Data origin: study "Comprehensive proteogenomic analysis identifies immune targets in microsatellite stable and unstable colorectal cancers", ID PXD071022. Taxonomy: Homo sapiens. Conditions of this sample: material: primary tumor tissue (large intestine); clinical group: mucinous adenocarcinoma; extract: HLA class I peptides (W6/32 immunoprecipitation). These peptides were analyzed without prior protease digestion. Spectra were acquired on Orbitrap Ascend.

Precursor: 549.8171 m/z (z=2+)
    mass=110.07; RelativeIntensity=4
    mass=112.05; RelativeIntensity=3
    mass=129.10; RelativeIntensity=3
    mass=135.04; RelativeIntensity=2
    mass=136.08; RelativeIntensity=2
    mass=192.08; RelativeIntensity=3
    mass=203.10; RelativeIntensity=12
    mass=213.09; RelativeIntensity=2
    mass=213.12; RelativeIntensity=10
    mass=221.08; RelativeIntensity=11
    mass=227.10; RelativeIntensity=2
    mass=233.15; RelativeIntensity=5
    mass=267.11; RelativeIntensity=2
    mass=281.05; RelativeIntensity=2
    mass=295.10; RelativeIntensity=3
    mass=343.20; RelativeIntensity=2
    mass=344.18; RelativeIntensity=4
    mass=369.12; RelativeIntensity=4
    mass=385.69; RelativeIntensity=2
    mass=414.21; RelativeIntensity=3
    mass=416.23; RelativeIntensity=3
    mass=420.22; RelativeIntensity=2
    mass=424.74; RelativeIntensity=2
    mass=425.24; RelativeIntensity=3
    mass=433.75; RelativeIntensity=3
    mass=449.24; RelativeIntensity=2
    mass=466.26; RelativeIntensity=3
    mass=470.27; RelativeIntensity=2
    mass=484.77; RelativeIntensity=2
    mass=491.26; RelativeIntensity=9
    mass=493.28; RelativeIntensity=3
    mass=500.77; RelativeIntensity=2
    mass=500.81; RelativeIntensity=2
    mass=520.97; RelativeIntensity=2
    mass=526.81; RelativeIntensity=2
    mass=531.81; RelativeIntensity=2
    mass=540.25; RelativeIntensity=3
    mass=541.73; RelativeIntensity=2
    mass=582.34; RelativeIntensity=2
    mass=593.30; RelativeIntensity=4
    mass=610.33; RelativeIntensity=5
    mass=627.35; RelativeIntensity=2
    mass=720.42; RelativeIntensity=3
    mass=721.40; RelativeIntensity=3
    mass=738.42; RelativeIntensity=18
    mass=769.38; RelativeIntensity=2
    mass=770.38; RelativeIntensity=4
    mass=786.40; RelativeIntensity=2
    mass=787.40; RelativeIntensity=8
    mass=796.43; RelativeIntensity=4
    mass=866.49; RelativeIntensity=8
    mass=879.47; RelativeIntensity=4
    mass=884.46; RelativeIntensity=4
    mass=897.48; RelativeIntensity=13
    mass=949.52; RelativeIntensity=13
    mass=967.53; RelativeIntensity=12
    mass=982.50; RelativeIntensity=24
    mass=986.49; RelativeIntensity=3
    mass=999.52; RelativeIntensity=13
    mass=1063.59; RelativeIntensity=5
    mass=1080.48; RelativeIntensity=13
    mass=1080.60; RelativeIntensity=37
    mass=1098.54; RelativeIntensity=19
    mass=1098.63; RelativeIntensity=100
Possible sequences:
  QERPVKQTI (almost certain)
Modified residues: none; Elemental formula: C47H83N15O15; Monoisotopic mass: 1097.6193 Da; Precursor mass error: +0.3 ppm; Protein: Phosphatidylinositol 4-phosphate 3-kinase C2 domain-containing subunit beta (PIK3C2B, O00750); Location: 491-499; Protein's organism: Homo sapiens
Fragment assignments: y2 233.15 | b3 414.21 | b5 610.33 | b6 738.42 | b7 866.49 | b7^2+ 433.75 | b8 967.53 | y3-H2O 343.20 | y3-NH3 344.18 | b5-NH3 593.30 | b6-H2O 720.42 | b6-NH3 721.40 | b7-H2O^2+ 424.74 | b7-NH3^2+ 425.24 | b8-H2O 949.52 | a5 582.34 | precursor 1098.63